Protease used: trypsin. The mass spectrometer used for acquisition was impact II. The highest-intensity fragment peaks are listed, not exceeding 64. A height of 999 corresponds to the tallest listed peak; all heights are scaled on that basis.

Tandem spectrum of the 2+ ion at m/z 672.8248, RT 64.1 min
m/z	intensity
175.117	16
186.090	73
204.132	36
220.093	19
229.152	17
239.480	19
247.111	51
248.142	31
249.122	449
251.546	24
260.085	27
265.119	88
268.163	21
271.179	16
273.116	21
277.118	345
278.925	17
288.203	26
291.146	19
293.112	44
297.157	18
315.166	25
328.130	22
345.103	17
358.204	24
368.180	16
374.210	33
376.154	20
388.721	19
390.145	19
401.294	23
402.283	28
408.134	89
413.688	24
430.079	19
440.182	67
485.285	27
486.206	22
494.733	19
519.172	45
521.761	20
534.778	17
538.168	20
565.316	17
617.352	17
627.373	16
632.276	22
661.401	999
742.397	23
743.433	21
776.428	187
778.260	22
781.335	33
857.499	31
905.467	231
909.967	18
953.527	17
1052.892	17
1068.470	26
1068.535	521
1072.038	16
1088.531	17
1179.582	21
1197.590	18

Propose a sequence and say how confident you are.
FEYEDPYLIR
Assignment confidence: 0.99

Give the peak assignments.
175.12 is y(1), 249.12 is a(2), 265.12 is int EY-CO, 271.18 is y(2)-NH3, 277.12 is b(2), 288.20 is y(2), 293.11 is int EY, 374.21 is int PYL, 388.72 is y(6) 2+, 401.29 is y(3), 440.18 is b(3), 534.78 is y(8) 2+, 661.40 is y(5), 776.43 is y(6), 905.47 is y(7), 1068.54 is y(8), 1179.58 is y(9)-H2O, 1197.59 is y(9)

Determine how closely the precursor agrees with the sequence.
Computed m/z 672.8272, giving -3.5 ppm error.

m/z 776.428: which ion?
Ion y(6) is the peak at m/z 776.428: the last 6 residues (DPYLIR), charge 1+.